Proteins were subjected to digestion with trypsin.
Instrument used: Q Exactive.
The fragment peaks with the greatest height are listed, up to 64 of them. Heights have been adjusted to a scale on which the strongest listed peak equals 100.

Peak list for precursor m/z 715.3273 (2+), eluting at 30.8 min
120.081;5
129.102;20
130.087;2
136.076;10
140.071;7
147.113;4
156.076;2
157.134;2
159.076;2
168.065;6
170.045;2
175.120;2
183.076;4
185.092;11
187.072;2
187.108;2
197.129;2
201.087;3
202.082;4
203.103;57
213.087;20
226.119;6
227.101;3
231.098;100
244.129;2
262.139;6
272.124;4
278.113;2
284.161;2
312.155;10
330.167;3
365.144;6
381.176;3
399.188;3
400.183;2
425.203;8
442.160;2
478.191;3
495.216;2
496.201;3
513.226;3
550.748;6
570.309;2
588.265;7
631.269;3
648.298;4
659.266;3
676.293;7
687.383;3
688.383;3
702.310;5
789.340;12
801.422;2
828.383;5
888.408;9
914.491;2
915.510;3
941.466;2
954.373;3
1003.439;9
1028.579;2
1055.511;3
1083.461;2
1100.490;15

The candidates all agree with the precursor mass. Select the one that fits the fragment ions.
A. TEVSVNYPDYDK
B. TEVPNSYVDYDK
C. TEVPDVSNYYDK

C = TEVPDVSNYYDK.

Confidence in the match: near certain, 99%
Fragment matches:
| m/z | ion |
|---|---|
| 129.102 | y1-H2O |
| 130.087 | y1-NH3 |
| 136.076 | imm. Y |
| 147.113 | y1 |
| 187.108 | int. VS |
| 197.129 | int. VP |
| 202.082 | int. SN |
| 203.103 | a2 |
| 213.087 | b2-H2O |
| 231.098 | b2 |
| 244.129 | y2-H2O |
| 262.139 | y2 |
| 278.113 | int. NY |
| 312.155 | b3-H2O |
| 330.167 | b3 |
| 365.144 | int. SNY |
| 399.188 | int. PDVS |
| 425.203 | y3 |
| 442.160 | int. YYD |
| 513.226 | int. PDVSN |
| 550.748 | y9++ |
| 588.265 | y4 |
| 676.293 | int. PDVSNY |
| 702.310 | y5 |
| 789.340 | y6 |
| 888.408 | y7 |
| 1003.439 | y8 |
| 1083.461 | y9-NH3 |
| 1100.490 | y9 |